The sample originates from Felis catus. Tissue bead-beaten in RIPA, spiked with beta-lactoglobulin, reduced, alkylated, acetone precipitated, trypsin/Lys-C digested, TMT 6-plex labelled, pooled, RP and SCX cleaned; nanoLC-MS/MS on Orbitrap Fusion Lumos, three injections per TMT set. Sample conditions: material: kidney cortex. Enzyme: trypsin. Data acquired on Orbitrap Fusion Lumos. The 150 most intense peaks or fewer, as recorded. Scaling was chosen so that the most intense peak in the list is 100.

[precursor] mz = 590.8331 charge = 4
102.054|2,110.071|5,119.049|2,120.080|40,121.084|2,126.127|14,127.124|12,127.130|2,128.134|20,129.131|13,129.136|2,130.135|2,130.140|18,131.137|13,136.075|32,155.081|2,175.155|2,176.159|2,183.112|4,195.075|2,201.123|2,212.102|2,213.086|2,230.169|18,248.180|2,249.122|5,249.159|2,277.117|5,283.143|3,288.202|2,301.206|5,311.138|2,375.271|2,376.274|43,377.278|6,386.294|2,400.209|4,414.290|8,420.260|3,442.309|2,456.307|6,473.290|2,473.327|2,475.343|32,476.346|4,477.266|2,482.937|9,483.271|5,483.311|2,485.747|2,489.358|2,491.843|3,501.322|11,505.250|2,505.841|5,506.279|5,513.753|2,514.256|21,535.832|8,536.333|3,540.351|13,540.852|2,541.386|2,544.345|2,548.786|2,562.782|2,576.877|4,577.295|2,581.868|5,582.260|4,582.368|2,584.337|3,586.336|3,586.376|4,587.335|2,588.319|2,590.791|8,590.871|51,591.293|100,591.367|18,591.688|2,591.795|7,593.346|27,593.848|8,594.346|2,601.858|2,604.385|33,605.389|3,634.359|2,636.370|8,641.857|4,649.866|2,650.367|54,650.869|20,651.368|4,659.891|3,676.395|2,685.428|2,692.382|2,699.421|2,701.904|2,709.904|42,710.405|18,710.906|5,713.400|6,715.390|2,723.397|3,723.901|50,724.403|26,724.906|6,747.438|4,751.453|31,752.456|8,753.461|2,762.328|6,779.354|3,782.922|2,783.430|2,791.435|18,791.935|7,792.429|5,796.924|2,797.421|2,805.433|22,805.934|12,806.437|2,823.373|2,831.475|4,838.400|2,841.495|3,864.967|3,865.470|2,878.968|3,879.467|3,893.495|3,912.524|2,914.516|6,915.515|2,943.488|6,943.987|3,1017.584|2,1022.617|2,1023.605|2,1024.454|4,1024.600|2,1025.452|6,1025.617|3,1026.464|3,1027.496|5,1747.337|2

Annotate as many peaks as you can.
  376.27 y1+ +K(tmt)
  475.34 y2+ +V
  604.39 y3+ +E
  751.45 y4+ +F
  914.52 y5+ +Y
  588.32 y7++ +NF
  301.21 b1+ +(tmt)-A
  414.29 b2+ +I
  501.32 b3+ +S
  713.40 b5+ +PD
  535.83 b6++ +K(tmt)
  593.35 b7++ +D
  650.37 b8++ +N
  723.90 b9++ +F
  805.43 b10++ +Y
  878.97 b11++ +F
  943.49 b12++ +E
  586.38 y3-H2O+
  483.31 b3-H2O+
  584.34 b7-H2O++
  641.86 b8-NH3++
  715.39 b9-NH3++
  796.92 b10-NH3++
  386.29 a2+
  473.33 a3+
  183.11 internal-IS-H2O
  201.12 internal-IS
  213.09 internal-PD
  249.12 internal-FE-CO
  277.12 internal-FE
  283.14 internal-FY-CO
  311.14 internal-FY
  473.29 internal-DK(tmt)
  587.34 internal-K(tmt)DN
  102.05 imm(E)
  120.08 imm(F)
  136.08 imm(Y)
  230.17 tag ion
  126.13 tag reporter
  127.12 tag reporter
  127.13 tag reporter
  128.13 tag reporter
  129.13 tag reporter
  129.14 tag reporter
  130.14 tag reporter
  130.14 tag reporter
  131.14 tag reporter
  121.08 imm(F) 13C
  377.28 y1+ 13C
  476.35 y2+ 13C
  536.33 b6++ 13C
  593.85 b7++ 13C
  594.35 b7++ 13C2
  605.39 y3+ 13C
  650.87 b8++ 13C
  651.37 b8++ 13C2
  724.40 b9++ 13C
  724.91 b9++ 13C2
  752.46 y4+ 13C
  753.46 y4+ 13C2
  797.42 b10-NH3++ 13C
  805.93 b10++ 13C
  806.44 b10++ 13C2
  879.47 b11++ 13C
  915.52 y5+ 13C
  943.99 b12++ 13C

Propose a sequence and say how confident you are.
(tmt)-AISPDK(tmt)DNFYFEVK(tmt) 99%

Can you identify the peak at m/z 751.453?
Peak m/z 751.453 -> y4+: the last 4 residues (FEVK), charge 1+.

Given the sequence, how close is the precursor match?
The calculated m/z comes out at 590.8331, for an error of 0.0 ppm.

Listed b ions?
b1, b2, b3, b5, b6, b7, b8, b9, b10, b11 and b12.

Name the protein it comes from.
proton-translocating NAD(P)(+) transhydrogenase (NNT, A0ABI7ZK95), residues 400 to 413.